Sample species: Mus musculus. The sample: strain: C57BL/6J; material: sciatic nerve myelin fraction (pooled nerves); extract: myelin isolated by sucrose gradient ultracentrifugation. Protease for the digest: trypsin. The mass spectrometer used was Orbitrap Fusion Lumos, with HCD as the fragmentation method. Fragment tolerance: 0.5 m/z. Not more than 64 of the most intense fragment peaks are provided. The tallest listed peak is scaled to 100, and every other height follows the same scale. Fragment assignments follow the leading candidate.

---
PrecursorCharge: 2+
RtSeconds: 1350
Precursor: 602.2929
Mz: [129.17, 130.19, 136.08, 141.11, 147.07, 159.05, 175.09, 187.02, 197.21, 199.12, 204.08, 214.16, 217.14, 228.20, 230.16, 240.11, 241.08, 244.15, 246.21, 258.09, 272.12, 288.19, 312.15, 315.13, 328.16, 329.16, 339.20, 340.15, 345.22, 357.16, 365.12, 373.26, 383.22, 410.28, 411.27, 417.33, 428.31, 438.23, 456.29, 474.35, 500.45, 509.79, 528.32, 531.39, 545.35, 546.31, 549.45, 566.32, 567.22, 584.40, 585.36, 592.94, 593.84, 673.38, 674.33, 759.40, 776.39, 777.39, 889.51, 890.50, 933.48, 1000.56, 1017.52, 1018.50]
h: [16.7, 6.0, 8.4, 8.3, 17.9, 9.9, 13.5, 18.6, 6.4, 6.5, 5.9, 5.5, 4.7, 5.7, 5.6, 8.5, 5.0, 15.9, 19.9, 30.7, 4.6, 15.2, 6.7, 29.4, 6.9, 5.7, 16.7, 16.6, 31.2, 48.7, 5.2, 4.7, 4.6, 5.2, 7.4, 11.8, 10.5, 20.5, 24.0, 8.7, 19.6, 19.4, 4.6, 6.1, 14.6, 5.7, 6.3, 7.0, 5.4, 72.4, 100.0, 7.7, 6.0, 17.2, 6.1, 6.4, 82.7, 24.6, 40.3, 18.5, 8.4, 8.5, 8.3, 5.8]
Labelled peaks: 175.09 y1, 288.19 y2, 417.33 y3, 545.35 y4, 673.38 y5, 776.39 y6, 889.51 y7, 1017.52 y8, 187.02 b2, 315.13 b3, 428.31 b4, 528.32 y4-NH3, 1000.56 y8-NH3, 500.45 y8-H2O++, 410.28 b4-H2O, 411.27 b4-NH3, 159.05 a2, 546.31 y4 13C, 674.33 y5 13C, 777.39 y6 13C, 890.50 y7 13C, 1018.50 y8 13C
Candidate: ADQLCQQELR
Estimated probability: 99%
Bond coverage: 8 of 9; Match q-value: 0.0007; Protein match: Peripherin (Prph, P15331); Protein positions: 144-153; Species: Mus musculus